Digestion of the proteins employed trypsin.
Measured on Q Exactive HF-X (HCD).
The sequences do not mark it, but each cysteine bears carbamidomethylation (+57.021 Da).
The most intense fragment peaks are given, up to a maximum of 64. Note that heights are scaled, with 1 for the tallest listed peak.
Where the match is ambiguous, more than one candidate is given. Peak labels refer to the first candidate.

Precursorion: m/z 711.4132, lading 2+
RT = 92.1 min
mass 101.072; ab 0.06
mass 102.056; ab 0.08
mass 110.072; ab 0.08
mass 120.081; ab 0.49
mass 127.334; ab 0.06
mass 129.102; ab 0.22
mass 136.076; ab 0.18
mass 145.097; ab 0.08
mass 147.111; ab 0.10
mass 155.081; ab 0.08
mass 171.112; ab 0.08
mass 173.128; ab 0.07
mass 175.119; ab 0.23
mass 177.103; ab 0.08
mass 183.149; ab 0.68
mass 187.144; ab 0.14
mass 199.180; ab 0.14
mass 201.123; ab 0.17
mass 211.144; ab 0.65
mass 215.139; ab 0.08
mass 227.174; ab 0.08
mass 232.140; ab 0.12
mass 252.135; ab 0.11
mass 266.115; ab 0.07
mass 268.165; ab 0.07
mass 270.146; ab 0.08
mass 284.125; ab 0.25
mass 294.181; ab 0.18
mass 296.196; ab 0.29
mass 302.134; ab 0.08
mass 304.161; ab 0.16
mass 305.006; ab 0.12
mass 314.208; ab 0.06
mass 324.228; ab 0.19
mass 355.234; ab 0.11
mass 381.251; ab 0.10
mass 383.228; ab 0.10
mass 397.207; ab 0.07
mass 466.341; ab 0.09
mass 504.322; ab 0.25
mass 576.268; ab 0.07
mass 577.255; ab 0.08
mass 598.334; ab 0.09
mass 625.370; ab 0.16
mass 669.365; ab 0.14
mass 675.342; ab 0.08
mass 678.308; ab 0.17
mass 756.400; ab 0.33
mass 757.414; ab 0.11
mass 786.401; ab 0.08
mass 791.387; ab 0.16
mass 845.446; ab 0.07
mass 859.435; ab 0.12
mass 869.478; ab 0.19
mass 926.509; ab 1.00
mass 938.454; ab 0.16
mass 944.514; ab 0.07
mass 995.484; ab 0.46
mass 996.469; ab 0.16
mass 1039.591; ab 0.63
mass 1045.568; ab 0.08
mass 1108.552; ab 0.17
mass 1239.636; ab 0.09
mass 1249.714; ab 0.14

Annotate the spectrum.
175.12	y1 +R
598.33	y4 +FYL
669.37	y5 +A
756.40	y6 +S
869.48	y7 +L
926.51	y8 +G
1039.59	y9 +L
1249.71	y11 +PL
625.37	y11²⁺
270.15	b3 +ATP
383.23	b4 +L
155.08	b2-H2O
252.14	b3-H2O
145.10	a2
355.23	a4
324.23	internal PLL
381.25	internal PLLG
120.08	imm F
136.08	imm Y

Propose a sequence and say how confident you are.
ATPLLGLSAFYLR, firm, 99%

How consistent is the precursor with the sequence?
Referenced to the computed m/z of 711.4112, the error is +2.8 ppm.

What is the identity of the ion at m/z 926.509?
Peak m/z 926.509 -> y8: the last 8 residues (GLSAFYLR), charge 1+.